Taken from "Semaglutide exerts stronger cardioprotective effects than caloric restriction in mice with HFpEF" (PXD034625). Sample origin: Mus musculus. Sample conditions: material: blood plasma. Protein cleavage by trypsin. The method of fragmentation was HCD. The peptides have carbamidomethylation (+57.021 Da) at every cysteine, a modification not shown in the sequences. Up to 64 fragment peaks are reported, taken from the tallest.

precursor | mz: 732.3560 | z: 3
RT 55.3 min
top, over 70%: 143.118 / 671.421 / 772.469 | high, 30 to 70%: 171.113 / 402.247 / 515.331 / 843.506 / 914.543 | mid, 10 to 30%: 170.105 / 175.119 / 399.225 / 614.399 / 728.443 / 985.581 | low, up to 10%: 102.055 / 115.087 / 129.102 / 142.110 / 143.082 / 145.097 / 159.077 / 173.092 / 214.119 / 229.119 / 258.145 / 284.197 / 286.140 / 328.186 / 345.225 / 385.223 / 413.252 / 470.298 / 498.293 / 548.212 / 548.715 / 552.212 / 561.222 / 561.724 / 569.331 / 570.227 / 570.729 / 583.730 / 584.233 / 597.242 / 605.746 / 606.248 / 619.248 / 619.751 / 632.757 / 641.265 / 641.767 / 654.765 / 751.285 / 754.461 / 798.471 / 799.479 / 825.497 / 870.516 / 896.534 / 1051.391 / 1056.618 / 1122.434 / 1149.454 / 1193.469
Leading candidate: AVLDVAETGTEAAAATGVIGGIR and an iron(III) ion in place of three protons (+52.911 Da), position not fixed by the fragments
Est. probability: 90%
Alternative assignments: none found
Neutral mass: 2194.046 Da
Interpreted peaks:
m/z 102.055: Imm-E
m/z 115.087: AA-CO internal
m/z 143.082: AA internal
m/z 143.118: a2
m/z 145.097: AT-CO internal
m/z 159.077: TG internal
m/z 171.113: b2
m/z 173.092: AT internal
m/z 175.119: y1
m/z 214.119: AAA internal
m/z 229.119: LD internal
m/z 258.145: TGV internal
m/z 284.197: b3
m/z 286.140: DVA internal
m/z 328.186: VLD internal
m/z 345.225: y3
m/z 385.223: y4-NH3
m/z 399.225: b4
m/z 402.247: y4
m/z 413.252: y9-H2O++
m/z 470.298: a5
m/z 498.293: b5
m/z 515.331: y5
m/z 569.331: b6
m/z 614.399: y6
m/z 671.421: y7
m/z 751.285: b7
m/z 754.461: y8-H2O
m/z 772.469: y8
m/z 825.497: y9-H2O
m/z 843.506: y9
m/z 896.534: y10-H2O
m/z 914.543: y10
m/z 985.581: y11
m/z 1056.618: y12